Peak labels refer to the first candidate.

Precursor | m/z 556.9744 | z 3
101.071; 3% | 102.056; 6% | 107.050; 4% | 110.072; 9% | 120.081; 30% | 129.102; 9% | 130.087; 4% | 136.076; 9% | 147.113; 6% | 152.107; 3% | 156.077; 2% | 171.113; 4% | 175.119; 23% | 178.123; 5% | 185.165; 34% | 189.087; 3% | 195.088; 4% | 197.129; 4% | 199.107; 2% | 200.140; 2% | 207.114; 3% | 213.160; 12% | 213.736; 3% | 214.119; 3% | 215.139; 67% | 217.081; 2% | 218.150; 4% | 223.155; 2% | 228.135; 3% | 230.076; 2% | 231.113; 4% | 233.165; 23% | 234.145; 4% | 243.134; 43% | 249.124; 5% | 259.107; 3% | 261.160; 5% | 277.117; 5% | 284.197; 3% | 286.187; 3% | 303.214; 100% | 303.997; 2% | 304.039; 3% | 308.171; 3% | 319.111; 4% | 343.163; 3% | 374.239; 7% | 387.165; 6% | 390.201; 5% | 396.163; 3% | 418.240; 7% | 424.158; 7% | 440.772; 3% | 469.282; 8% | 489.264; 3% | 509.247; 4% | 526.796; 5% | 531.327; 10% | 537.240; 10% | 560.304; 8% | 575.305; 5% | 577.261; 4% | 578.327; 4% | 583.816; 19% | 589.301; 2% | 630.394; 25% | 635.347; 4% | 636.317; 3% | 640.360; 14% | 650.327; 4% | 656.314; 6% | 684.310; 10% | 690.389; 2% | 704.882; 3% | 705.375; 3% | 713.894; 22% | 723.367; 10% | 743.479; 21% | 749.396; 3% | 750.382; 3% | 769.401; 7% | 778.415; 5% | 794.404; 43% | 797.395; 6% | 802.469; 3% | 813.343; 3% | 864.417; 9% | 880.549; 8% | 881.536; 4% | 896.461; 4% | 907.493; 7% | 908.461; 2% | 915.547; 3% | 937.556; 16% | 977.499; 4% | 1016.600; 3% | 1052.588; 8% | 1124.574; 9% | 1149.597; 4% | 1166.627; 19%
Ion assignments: 175.119: y1+; 303.214: y2+; 418.240: y3+; 531.327: y4+; 630.394: y5+; 743.479: y6+; 440.772: y7++; 937.556: y8+; 469.282: y8++; 1052.588: y9+; 526.796: y9++; 1166.627: y10+; 583.816: y10++; 640.360: y11++; 713.894: y12++; 778.415: y13++; 243.134: b2+; 390.201: b3+; 286.187: y2-NH3+; 1149.597: y10-NH3+; 575.305: y10-NH3++; 704.882: y12-H2O++; 705.375: y12-NH3++; 215.139: a2+; 185.165: IV-CO internal; 195.088: GH internal; 200.140: IN-CO internal; 213.160: IV internal; 228.135: IN internal; 230.076: ND internal; 233.165: FI-CO internal; 249.124: EF-CO internal; 259.107: EF-H2O internal; 261.160: FI internal; 277.117: EF internal; 308.171: GHI internal; 343.163: IND internal; 424.158: NDGH internal; 102.056: immonium E; 110.072: immonium H; 120.081: immonium F
Peptide call: LEFINDGHIVLDKR (firm, 99%)
PTMs: none; Calculated mass: 1667.8995 Da; Explained intensity: 66%; Bond coverage: 13 of 13; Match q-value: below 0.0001; Species: Helicobacter cinaedi

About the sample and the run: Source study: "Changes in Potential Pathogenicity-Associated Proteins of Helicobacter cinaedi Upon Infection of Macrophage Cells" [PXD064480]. In terms of species, the sample is from Helicobacter cinaedi CCUG 18818 = ATCC BAA-847. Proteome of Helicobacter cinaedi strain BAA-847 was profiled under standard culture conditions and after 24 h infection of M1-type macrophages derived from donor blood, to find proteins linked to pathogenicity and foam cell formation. Experimental condition: strain: ATCC BAA-847. Digestion: trypsin. The instrument was Q Exactive HF.